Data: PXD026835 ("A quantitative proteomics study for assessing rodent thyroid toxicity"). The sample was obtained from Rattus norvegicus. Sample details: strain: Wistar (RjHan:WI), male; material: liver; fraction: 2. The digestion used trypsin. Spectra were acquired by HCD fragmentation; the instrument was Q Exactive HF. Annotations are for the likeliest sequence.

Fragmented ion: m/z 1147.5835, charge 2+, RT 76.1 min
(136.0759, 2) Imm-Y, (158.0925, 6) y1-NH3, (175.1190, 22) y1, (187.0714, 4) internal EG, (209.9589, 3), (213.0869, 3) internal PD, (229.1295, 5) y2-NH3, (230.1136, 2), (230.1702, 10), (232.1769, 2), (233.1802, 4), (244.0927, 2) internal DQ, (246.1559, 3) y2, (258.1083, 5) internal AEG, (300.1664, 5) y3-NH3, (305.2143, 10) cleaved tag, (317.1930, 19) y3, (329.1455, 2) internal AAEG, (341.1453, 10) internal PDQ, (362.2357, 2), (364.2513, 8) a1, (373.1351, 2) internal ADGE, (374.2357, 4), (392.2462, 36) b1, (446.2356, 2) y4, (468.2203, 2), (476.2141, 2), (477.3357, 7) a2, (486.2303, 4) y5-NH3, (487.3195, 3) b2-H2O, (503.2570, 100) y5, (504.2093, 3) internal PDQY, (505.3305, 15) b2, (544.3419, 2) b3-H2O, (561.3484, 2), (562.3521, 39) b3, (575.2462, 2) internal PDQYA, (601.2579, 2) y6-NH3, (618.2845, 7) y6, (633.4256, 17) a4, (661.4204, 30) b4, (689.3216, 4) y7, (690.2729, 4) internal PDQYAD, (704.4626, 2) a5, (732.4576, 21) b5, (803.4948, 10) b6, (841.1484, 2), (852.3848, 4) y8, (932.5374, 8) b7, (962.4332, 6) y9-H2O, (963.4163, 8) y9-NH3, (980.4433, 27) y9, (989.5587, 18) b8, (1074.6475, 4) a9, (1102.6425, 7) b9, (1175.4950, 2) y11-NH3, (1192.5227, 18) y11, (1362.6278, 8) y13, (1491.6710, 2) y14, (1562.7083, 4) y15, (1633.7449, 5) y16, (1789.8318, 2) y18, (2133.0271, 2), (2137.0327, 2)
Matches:
  [+304.2071]-SLGVAAEGIPDQYADGEAAR 99%
Modifications: a TMTpro tag on the N-terminus
Chemical formula: C92[13C]7H157N25[15N]2O35
Calculated mass: 2293.1511 Da
Bond coverage: 18 of 19
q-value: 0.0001
From protein: Glycine N-methyltransferase (Gnmt, P13255)
Protein positions: 10-29
Precursor neutral mass: 2293.152 Da